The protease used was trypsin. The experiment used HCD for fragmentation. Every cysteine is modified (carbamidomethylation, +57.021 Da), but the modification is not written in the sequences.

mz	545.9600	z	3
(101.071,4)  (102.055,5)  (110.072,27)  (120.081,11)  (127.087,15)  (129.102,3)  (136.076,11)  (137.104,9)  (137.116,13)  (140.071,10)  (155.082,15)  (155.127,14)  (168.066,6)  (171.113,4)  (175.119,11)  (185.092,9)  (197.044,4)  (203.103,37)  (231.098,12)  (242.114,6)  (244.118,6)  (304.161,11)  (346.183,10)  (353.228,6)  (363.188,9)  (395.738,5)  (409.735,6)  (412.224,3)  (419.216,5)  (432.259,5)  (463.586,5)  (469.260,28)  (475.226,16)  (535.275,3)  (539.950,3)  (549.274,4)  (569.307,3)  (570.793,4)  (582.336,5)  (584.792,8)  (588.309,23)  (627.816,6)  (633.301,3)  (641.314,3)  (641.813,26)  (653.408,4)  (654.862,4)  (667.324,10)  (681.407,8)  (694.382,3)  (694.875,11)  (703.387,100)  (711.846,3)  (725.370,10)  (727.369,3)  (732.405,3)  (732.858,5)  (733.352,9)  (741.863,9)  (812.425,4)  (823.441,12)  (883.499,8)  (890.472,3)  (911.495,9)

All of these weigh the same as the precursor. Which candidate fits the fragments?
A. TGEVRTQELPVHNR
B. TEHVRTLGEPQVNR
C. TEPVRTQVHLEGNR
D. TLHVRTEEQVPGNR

Answer: C (TEPVRTQVHLEGNR).

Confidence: 90%
Marked peaks: {"y(1) +R": 175.119, "y(3) +GN": 346.183, "y(4) +E": 475.226, "y(5) +L": 588.309, "y(6) +H": 725.370, "y(6)++": 363.188, "y(11)++": 654.862, "y(12)++ +P": 703.387, "y(12)+++": 469.260, "b(2) +TE": 231.098, "b(7)": 812.425, "b(8) +V": 911.495, "y(12)-H2O++": 694.382, "y(12)-NH3++": 694.875, "a(2)": 203.103, "a(8)": 883.499, "precursor-H2O+++": 539.950, "int. PVR": 353.228, "int. PVRTQ": 582.336, "int. PVRTQV": 681.407, "imm(Q)": 101.071, "imm(E)": 102.055, "imm(H)": 110.072}